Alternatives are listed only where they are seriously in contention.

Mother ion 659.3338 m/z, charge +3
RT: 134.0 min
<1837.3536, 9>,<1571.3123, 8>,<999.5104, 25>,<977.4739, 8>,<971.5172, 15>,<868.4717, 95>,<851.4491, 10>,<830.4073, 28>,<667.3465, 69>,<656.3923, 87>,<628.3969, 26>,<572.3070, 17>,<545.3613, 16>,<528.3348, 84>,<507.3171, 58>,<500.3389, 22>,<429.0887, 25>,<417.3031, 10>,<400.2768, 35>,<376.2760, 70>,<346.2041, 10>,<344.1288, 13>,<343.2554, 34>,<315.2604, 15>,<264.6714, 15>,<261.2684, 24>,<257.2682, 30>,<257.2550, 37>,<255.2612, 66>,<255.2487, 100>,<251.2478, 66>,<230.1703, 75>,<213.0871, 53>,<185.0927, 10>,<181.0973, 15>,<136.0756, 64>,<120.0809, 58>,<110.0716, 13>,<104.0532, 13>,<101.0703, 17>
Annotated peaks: immonium Q at 101.0703, immonium M at 104.0532, immonium F at 120.0809, immonium Y at 136.0756, internal PD-CO at 185.0927, internal PD at 213.0871, whole tag at 230.1703, a1+ at 315.2604, b1+ at 343.2554, internal PDM at 344.1288, y1+ at 376.2760, b2+ at 400.2768, a3+ at 500.3389, y2+ at 507.3171, b3+ at 528.3348, a4+ at 628.3969, b4+ at 656.3923, y3+ at 667.3465, y4+ at 830.4073, b6-NH3+ at 851.4491, b6+ at 868.4717, a7+ at 971.5172, y5+ at 977.4739, b7+ at 999.5104
Call: (+229.16)-LGQQPDMFYC(+57.02)MK(+229.16) 0.99
Mods: a TMT 6/10/11-plex tag on the N-terminus, carbamidomethylation on C10 and a TMT 6/10/11-plex tag on K12
Formula: C82[13C]8H140N18[15N]2O23S3
Cleavages seen: 10 of 11
Protein match: alanine transaminase (A0A3Q2EGZ6)
Observed mass: 1974.980 Da

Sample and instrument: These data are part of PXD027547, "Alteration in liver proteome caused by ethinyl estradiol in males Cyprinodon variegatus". The analysed material came from Cyprinodon variegatus. Sample details: run type: fraction series; material: liver; sex: male; TMT mix: 5 ethinyl estradiol 100 ng/L pools and 5 solvent control (DMSO) pools; time: 7 days exposure. Digestion of the proteins employed trypsin. Instrument of acquisition: LTQ Orbitrap Elite.